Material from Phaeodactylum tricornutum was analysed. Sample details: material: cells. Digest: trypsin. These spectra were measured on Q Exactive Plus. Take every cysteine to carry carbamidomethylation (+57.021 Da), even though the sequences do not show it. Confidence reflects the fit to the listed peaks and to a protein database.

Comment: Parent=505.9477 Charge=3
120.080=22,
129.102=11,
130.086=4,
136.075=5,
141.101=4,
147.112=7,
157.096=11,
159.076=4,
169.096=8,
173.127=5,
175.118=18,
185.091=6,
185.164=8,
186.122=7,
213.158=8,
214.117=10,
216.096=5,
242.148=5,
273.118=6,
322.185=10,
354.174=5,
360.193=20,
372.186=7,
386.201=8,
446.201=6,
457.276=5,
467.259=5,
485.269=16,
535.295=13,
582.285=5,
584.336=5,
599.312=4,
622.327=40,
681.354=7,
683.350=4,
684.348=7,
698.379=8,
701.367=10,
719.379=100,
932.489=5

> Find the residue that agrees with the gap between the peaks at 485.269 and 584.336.
The gap amounts to 99.067; the matching residue is valine (V) at residue mass 99.068.

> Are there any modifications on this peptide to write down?
No, there is none to report.

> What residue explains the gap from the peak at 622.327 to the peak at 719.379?
Measured gap 97.052 versus residue mass 97.053: a match to proline (P).

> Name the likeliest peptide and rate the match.
VGSQLVNVPSFNVR
Estimated confidence: 0.99

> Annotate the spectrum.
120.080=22 [Imm-F],
129.102=11 [a2],
130.086=4 [?],
136.075=5 [?],
141.101=4 [?],
147.112=7 [?],
157.096=11 [b2],
159.076=4 [?],
169.096=8 [?],
173.127=5 [?],
175.118=18 [y1],
185.091=6 [PS internal],
185.164=8 [LV-28 internal],
186.122=7 [VN-28 internal],
213.158=8 [LV internal],
214.117=10 [VN internal],
216.096=5 [SQ internal],
242.148=5 [QL internal],
273.118=6 [GSQ internal],
322.185=10 [?],
354.174=5 [b4-18],
360.193=20 [y6^2],
372.186=7 [b4],
386.201=8 [GSQL internal],
446.201=6 [PSFN internal],
457.276=5 [a5],
467.259=5 [b5-18],
485.269=16 [b5],
535.295=13 [y4],
582.285=5 [?],
584.336=5 [b6],
599.312=4 [?],
622.327=40 [y5],
681.354=7 [b7-17],
683.350=4 [?],
684.348=7 [?],
698.379=8 [b7],
701.367=10 [y6-18],
719.379=100 [y6],
932.489=5 [y8]

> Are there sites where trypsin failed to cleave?
Count: 0.